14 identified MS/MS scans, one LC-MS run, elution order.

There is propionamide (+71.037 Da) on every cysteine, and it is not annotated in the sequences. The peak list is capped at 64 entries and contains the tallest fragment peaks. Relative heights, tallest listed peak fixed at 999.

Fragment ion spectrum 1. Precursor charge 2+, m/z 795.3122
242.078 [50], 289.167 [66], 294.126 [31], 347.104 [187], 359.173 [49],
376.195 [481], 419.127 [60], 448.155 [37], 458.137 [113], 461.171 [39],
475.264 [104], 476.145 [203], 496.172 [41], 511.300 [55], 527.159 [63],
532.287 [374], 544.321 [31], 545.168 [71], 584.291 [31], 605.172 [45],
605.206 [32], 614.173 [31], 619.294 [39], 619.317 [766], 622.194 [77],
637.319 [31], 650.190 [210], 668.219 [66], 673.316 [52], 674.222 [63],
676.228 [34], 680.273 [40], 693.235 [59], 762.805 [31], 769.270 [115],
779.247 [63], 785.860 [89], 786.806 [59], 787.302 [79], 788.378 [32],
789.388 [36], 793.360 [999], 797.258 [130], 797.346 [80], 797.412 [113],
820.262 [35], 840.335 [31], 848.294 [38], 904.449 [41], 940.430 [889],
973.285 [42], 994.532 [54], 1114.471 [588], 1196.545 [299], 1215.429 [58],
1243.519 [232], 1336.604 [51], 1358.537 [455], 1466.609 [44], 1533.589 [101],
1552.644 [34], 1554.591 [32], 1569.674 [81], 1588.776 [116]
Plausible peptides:
#1 GCDECFCSGVSNR (confident)
Calculated mass: 1588.6068 Da
Matched intensity: 72%
Bond coverage: 10 of 12
Taxon: Homo sapiens
Order taken from the database: G1-C2, N12-R13
Ion assignments:
y2+	289.167
b3+	347.104
y3-NH3+	359.173
y3+	376.195
b4-H2O+	458.137
y4+	475.264
b4+	476.145
int(CFC)	496.172
y5+	532.287
y6+	619.317
a5+	622.194
b5+	650.190
a6+	769.270
b6-H2O+	779.247
parent-NH3++	786.806
parent-NH3++ M+1	787.302
y7+	793.360
b6+	797.258
y8+	940.430
y9+	1114.471
y10+	1243.519
y11+	1358.537

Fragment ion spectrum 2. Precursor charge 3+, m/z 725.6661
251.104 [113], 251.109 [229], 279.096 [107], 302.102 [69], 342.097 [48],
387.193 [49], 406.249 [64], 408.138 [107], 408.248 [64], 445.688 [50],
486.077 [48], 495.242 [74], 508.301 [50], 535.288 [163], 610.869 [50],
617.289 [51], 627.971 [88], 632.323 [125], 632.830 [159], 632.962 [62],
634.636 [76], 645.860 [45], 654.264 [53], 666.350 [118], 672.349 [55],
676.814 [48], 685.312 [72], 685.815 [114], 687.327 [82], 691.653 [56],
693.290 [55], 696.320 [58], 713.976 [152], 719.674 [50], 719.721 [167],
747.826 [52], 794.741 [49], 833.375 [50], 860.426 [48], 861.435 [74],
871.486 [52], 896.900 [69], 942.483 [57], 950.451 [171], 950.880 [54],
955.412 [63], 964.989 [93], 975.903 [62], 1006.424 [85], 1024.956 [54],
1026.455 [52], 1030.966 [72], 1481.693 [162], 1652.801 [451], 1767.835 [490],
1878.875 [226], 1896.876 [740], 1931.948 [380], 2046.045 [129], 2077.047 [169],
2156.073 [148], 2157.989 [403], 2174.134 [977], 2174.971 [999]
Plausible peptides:
#1 DYEDGILHENETSHEMKK (confident)
Calculated mass: 2173.9586 Da
Matched intensity: 43%
Bond coverage: 10 of 17
Taxon: Homo sapiens
Order taken from the database: D1-Y2, G5-L7, H8-N10, T12-S13
Ion assignments:
a2+	251.104
b2+	279.096
y3+	406.249
b3+	408.138
y8++	495.242
y4+	535.288
y16+++	632.962
y5+	672.349
y11++	685.312
y11++ M+1	685.815
y7+	860.426
b16++	950.880
b17-NH3++	1006.424
y14+	1652.801
y15+	1767.835
y16-H2O+	1878.875
y16+	1896.876
parent+	2174.971

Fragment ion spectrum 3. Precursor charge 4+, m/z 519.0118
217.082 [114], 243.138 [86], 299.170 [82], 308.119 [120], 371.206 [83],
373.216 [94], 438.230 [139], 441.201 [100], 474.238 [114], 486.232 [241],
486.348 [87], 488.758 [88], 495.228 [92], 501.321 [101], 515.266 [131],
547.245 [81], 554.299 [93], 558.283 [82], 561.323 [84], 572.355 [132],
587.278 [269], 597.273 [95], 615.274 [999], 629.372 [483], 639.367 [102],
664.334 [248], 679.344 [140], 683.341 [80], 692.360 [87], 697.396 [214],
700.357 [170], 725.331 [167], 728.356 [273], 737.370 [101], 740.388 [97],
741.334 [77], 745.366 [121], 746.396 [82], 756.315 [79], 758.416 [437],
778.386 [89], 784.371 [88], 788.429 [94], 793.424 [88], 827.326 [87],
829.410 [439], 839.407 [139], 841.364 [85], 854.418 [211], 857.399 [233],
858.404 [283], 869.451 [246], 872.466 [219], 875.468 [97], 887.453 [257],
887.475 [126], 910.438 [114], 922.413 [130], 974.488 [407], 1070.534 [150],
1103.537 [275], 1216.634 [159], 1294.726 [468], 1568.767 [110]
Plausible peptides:
#1 ERAEELELESEEGATRPK (confident)
Calculated mass: 2072.0022 Da
Matched intensity: 49%
Bond coverage: 11 of 17
Taxon: Homo sapiens
Order taken from the database: E1-E4, T15-K18
Ion assignments:
int(ES)	217.082
b4+	486.232
y4+	501.321
y5+	572.355
a5+	587.278
b5-H2O+	597.273
b5+	615.274
y6+	629.372
y12-H2O++	664.334
b6+	728.356
y7+	758.416
a7+	829.410
b7+	857.399
y8-H2O+	869.451
y8+	887.453
y9+	974.488
y10+	1103.537
y11+	1216.634

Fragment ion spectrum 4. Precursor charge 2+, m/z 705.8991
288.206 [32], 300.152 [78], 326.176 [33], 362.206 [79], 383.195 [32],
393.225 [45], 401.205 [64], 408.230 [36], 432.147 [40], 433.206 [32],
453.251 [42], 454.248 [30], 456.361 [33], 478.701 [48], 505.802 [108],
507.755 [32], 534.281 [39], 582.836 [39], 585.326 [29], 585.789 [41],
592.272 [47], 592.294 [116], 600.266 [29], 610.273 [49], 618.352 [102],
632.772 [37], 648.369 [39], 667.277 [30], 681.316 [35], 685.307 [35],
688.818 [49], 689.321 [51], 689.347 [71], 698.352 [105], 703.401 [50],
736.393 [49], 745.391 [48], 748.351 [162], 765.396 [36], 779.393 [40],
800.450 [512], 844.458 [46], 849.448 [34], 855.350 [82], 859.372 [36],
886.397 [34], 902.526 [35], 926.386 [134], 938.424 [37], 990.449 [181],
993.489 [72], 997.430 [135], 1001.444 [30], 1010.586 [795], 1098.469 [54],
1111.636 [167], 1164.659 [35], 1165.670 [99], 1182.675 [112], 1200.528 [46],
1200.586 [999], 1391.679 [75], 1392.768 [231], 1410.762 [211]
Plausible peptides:
#1 DIATPIPAEEVKK (fairly confident)
Calculated mass: 1409.7766 Da
Matched intensity: 32%
Bond coverage: 5 of 12
Taxon: Homo sapiens
Order taken from the database: D1-I2, P5-I6, A8-K13
Ion assignments:
b3+	300.152
b4-H2O+	383.195
b4+	401.205
y9++	505.802
y11-H2O++	582.836
y6+	703.401
y7+	800.450
y9+	1010.586
y10+	1111.636
y11-H2O+	1164.659
y11+	1182.675

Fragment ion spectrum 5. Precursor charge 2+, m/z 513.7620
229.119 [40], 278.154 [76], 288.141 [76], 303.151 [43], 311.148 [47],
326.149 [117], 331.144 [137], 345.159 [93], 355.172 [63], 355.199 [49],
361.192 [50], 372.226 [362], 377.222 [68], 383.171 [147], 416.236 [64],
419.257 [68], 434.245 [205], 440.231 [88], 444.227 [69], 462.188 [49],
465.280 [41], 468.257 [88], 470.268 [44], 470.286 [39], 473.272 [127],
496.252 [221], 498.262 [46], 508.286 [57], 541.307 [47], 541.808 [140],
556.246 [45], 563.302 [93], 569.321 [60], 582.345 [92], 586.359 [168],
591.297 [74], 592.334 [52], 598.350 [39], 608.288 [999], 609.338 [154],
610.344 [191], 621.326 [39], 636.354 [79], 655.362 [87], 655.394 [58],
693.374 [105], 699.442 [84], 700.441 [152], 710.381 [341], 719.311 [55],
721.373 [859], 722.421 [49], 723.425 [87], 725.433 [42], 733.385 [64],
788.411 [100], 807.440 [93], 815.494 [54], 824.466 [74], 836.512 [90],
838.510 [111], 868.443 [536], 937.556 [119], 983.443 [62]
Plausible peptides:
#1 SAFLCGVMK (confident)
Calculated mass: 1025.5038 Da
Matched intensity: 41%
Bond coverage: 6 of 8
Order taken from the database: S1-A2, M8-K9
Ion assignments:
y2+	278.154
int(GVM)	288.141
int(CGV)	331.144
int(LCG)	345.159
y6++	361.192
y3+	377.222
y4-H2O+	416.236
y4+	434.245
int(LCGV)	444.227
int(CGVM)	462.188
y5+	608.288
y6+	721.373
y7+	868.443

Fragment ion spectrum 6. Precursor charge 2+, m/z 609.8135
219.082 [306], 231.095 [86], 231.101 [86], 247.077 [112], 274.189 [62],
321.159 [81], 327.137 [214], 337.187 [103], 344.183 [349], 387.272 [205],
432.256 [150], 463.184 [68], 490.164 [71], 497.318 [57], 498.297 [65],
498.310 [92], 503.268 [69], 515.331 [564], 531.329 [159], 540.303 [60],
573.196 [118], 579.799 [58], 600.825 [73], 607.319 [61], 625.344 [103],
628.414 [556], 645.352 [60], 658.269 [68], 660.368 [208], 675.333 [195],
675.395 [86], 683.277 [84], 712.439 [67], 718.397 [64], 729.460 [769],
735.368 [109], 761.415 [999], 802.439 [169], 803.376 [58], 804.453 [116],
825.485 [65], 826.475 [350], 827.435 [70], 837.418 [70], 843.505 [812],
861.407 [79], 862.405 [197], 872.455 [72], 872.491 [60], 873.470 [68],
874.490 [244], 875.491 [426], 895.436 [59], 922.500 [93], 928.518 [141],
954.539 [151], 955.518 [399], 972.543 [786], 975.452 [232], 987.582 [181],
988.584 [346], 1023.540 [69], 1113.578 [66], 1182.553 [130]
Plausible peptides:
#1 DMENTLQLVR (confident)
Calculated mass: 1217.6074 Da
Matched intensity: 45%
Bond coverage: 7 of 9
Taxon: Homo sapiens
Order taken from the database: D1-M2, V9-R10
Ion assignments:
a2+	219.082
b2+	247.077
y2+	274.189
y3+	387.272
b4+	490.164
y4-H2O+	497.318
y4-NH3+	498.297
y4+	515.331
b5-H2O+	573.196
y5+	628.414
y6-NH3+	712.439
y6+	729.460
y7-H2O+	825.485
y7-NH3+	826.475
y7+	843.505
y8-H2O+	954.539
y8-NH3+	955.518
y8+	972.543

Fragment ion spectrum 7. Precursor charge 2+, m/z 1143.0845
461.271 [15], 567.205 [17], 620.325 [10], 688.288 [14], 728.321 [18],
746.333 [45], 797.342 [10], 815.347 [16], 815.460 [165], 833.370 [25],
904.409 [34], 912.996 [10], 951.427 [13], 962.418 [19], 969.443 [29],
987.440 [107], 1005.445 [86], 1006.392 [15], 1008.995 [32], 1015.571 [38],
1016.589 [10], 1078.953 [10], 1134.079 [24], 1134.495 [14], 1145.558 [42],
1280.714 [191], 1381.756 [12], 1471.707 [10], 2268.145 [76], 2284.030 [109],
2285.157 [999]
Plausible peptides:
#1 GDGGSTTGLSATPPASLPGSLTNVK (fairly confident)
Calculated mass: 2284.1547 Da
Matched intensity: 80%
Bond coverage: 7 of 24
Taxon: Homo sapiens
Order taken from the database: G1-L9, P13-A15, S16-L17, P18-L21, T22-K25
Ion assignments:
y4+	461.271
b9-H2O+	728.321
b9+	746.333
b10-H2O+	815.347
y8+	815.460
b10+	833.370
b11+	904.409
b12-H2O+	987.440
b12+	1005.445
y10+	1015.571
parent-H2O++	1134.079
y13+	1280.714
y14+	1381.756
parent+	2285.157

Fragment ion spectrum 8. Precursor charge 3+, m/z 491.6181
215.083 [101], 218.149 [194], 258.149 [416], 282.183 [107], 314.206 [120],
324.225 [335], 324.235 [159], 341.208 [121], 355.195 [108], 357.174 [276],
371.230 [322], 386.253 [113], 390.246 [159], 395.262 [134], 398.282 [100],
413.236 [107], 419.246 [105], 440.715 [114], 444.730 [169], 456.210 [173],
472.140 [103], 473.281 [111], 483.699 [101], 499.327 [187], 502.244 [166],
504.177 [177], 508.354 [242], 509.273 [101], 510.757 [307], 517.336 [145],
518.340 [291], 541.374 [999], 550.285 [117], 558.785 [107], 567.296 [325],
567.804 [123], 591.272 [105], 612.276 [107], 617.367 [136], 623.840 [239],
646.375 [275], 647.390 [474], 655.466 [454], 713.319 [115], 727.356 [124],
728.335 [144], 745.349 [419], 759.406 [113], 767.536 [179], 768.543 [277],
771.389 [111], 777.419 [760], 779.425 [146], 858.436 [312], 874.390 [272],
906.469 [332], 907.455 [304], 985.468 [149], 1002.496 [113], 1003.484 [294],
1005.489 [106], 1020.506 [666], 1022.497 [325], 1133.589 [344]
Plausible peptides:
#1 ILLLNEMEKLEK (confident)
Calculated mass: 1471.8320 Da
Matched intensity: 35%
Bond coverage: 7 of 11
Taxon: Homo sapiens
Order taken from the database: K9-K12
Ion assignments:
y3-H2O+	371.230
y7-H2O++	444.730
y4-H2O+	499.327
y8-NH3++	502.244
int(NEME)	504.177
y8++	510.757
y4+	517.336
y9-NH3++	558.785
y9++	567.296
y10++	623.840
y5+	646.375
y6-H2O+	759.406
y6+	777.419
y7+	906.469
y8-H2O+	1002.496
y8-NH3+	1003.484
y8+	1020.506
y9+	1133.589

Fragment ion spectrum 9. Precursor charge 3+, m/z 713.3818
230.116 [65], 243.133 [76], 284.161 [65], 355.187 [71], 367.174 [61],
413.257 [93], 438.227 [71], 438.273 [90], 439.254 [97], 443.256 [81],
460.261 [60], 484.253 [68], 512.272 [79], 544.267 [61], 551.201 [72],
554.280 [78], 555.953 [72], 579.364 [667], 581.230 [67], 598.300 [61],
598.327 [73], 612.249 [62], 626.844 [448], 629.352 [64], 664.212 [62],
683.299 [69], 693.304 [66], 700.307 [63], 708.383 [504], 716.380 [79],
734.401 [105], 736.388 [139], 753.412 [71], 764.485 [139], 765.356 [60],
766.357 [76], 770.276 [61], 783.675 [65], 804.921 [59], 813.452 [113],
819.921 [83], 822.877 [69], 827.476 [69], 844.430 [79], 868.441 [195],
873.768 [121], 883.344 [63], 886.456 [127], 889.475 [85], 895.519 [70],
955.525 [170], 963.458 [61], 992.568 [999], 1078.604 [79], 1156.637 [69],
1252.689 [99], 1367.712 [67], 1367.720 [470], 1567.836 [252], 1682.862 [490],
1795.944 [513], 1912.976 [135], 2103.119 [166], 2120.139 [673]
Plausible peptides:
#1 QTIIDTVDPYPMGKPPLPR (confident)
Calculated mass: 2137.1242 Da
Matched intensity: 48%
Bond coverage: 10 of 18
Taxon: Homo sapiens
Order taken from the database: Q1-T2, T6-V7, P9-Y10, G13-K14, P15-R19
Ion assignments:
b2+	230.116
b4-H2O+	438.273
b4-NH3+	439.254
b5-NH3+	554.280
y5+	579.364
y11++	626.844
b7-H2O+	753.412
y7+	764.485
b15-H2O++	819.921
b8-H2O+	868.441
b8+	886.456
y16-H2O++	889.475
y8+	895.519
y9+	992.568
y11+	1252.689
y12+	1367.712
y14+	1567.836
y15+	1682.862
y16+	1795.944

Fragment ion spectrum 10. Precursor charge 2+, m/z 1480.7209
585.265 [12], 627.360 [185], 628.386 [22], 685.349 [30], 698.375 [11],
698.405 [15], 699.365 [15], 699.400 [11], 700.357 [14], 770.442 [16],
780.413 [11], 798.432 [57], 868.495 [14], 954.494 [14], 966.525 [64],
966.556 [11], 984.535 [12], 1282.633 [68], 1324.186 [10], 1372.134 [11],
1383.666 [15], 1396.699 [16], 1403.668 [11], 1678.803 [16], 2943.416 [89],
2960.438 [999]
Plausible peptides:
#1 VSQQELLSVDESVYTPDSDVAAPQINR (fairly confident)
Calculated mass: 2959.4411 Da
Matched intensity: 87%
Bond coverage: 8 of 26
Taxon: Homo sapiens
Order taken from the database: V1-L6, S8-V9, D10-Y14, P16-D19, V20-A21, P23-R27
Ion assignments:
y5+	627.360
b6+	685.349
y6+	698.405
a7+	770.442
b7-H2O+	780.413
b7+	798.432
y8+	868.495
b9-H2O+	966.525
b9+	984.535
y12+	1282.633
y13+	1383.666
b13-H2O+	1396.699
b15+	1678.803
parent+	2960.438

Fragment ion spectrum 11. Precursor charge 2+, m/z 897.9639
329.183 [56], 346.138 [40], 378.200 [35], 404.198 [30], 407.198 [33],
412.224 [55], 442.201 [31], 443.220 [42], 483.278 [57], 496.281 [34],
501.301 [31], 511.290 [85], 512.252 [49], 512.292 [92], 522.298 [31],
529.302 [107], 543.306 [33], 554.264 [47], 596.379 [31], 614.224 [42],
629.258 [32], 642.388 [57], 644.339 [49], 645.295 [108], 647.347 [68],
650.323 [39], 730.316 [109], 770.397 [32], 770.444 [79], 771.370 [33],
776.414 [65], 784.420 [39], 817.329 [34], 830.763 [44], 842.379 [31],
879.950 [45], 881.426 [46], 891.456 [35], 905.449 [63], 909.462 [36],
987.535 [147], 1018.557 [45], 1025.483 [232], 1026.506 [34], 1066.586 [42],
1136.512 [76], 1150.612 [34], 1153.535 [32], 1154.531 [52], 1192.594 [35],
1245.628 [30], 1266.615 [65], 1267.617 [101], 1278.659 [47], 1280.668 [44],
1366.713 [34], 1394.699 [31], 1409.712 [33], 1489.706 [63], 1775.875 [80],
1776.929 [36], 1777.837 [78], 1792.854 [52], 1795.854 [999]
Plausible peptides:
#1 NITTVLQPCSLFMEK (fairly confident)
Calculated mass: 1793.9056 Da
Matched intensity: 25%
Bond coverage: 6 of 14
Taxon: Homo sapiens
Order taken from the database: N1-T3, T4-V5, P8-L11, M13-K15
Ion assignments:
b3+	329.183
y3+	407.198
b4-H2O+	412.224
a5+	501.301
b5-H2O+	511.290
b5+	529.302
y4+	554.264
b6+	642.388
y5-NH3+	650.323
b7+	770.444
y8+	1025.483
y9-NH3+	1136.512
y9+	1153.535
y10+	1266.615
y10+ M+1	1267.617

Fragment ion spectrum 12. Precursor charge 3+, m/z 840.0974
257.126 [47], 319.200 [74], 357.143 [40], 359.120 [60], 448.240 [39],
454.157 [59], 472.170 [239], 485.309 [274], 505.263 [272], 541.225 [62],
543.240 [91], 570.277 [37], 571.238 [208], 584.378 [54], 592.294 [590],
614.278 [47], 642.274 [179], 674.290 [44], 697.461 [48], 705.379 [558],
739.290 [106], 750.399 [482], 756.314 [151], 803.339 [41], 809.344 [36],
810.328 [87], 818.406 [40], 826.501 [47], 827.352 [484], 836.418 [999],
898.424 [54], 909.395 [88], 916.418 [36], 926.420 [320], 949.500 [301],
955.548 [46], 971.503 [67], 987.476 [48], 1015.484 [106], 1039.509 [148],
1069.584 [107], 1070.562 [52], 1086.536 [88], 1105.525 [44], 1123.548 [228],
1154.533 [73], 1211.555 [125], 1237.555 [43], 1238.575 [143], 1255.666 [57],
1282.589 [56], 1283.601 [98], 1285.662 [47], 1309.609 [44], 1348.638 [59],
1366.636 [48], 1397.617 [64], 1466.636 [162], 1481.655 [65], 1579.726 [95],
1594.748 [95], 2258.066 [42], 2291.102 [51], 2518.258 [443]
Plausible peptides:
#1 KVNAEGSVDSVFSQVCTHLDALK (fairly confident)
Calculated mass: 2517.2533 Da
Matched intensity: 9%
Bond coverage: 6 of 22
Taxon: Homo sapiens
Order taken from the database: K1-V2, N3-S10, S13-Q14, C16-K23
Ion assignments:
y8+	971.503
b10+	987.476
y9+	1070.562
b11+	1086.536
y11+	1285.662
y21+	2291.102
parent+	2518.258

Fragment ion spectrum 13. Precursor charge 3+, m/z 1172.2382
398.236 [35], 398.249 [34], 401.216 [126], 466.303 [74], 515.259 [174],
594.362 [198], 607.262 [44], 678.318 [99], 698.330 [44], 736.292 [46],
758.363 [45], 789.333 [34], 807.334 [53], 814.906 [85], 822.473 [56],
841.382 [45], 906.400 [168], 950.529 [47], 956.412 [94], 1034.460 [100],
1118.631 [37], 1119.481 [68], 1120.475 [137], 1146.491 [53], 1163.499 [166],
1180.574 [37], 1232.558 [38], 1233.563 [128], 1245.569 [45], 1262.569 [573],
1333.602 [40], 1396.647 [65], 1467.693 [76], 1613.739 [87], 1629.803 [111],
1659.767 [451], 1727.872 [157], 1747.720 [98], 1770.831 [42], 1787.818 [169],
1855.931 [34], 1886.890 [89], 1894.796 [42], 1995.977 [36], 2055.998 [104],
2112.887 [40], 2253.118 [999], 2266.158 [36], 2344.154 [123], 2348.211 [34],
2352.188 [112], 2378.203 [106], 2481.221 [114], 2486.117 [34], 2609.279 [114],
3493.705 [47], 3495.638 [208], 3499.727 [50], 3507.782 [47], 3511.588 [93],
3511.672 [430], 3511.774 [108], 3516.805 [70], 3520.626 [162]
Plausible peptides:
#1 ECVGFEAVQEVPVGLVQPASATLYDYYNPER (fairly confident)
Calculated mass: 3513.6762 Da
Matched intensity: 62%
Bond coverage: 18 of 30
Order taken from the database: E1-F5, P12-L15, P18-A21, P29-R31
Ion assignments:
int(GLVQ)	398.236
y3+	401.216
int(PVGLV)	466.303
y4+	515.259
int(PVGLVQ)	594.362
b5+	607.262
y5+	678.318
b6+	736.292
b7-H2O+	789.333
b7+	807.334
y6+	841.382
b8+	906.400
y7+	956.412
b9+	1034.460
y8+	1119.481
b10-NH3+	1146.491
b10+	1163.499
y9+	1232.558
b11+	1262.569
y10+	1333.602
y14+	1659.767
b16+	1727.872
y15+	1787.818
b17+	1855.931
y16+	1886.890
y20+	2253.118
y21+	2352.188
b23-H2O+	2378.203
y22+	2481.221
y23+	2609.279

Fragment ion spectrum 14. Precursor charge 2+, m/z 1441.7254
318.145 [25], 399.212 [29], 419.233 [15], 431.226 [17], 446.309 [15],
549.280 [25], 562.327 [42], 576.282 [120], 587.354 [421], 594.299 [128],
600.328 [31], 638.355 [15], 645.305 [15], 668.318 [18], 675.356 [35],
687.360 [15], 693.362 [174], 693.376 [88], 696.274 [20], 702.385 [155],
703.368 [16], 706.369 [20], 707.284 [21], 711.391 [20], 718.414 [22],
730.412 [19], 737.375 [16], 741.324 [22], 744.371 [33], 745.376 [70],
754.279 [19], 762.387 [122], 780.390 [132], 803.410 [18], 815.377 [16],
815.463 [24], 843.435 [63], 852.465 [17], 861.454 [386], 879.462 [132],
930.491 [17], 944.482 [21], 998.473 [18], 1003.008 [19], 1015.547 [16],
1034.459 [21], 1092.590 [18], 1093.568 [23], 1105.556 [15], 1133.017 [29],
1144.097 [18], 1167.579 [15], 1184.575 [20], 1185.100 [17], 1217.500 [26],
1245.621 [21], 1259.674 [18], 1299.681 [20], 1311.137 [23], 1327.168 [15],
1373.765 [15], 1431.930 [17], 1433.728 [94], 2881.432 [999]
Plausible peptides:
#1 MVYSLVSVPEGNDISSIFELDPTTLR (fairly confident)
Calculated mass: 2881.4419 Da
Matched intensity: 45%
Bond coverage: 8 of 25
Taxon: Homo sapiens
Order taken from the database: M1-L5, P9-E10, G11-E19, P22-R26
Ion assignments:
b5-H2O+	576.282
y5+	587.354
b5+	594.299
b6-H2O+	675.356
b6+	693.362
y6+	702.385
b7-H2O+	762.387
b7+	780.390
y7+	815.463
b8-H2O+	861.454
b8+	879.462
b10+	1105.556

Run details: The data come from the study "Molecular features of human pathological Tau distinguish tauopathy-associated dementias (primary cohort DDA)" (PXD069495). The biological material was derived from Homo sapiens. Sample conditions: material: cerebral cortex; clinical group: Alzheimer disease; extract: sarkosyl-insoluble fraction. The peptides come from proteins digested with trypsin. The spectra were recorded on timsTOF Pro.